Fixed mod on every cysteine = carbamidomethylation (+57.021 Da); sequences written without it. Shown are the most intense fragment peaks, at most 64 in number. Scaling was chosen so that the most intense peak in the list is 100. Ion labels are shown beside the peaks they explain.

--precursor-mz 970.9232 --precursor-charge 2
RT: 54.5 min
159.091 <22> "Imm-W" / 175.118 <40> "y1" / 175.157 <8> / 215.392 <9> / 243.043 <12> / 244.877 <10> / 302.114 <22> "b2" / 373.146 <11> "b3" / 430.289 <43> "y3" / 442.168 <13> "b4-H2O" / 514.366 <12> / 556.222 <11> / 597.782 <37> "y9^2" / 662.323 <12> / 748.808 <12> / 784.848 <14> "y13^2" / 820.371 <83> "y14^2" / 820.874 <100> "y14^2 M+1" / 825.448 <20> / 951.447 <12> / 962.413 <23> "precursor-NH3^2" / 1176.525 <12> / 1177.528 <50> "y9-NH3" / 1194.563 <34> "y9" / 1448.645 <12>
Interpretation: WDASASEPEYMEDVRR
Probability correct: 90%
Modifications: none
Elemental formula: C82H121N23O30S
Species: Homo sapiens
Residues the ladder does not order: W1-D2, S4-E7, P8-D13, V14-R15

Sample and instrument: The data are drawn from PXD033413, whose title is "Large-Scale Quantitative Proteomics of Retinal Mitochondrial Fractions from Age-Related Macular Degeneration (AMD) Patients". Organism of origin: Homo sapiens. Recorded for this sample: material: retinal pigment epithelium, organelle-enriched fraction; clinical group: no AMD (Minnesota Grading System stage 1). Digestion protease: trypsin. Acquired on Orbitrap Fusion Lumos.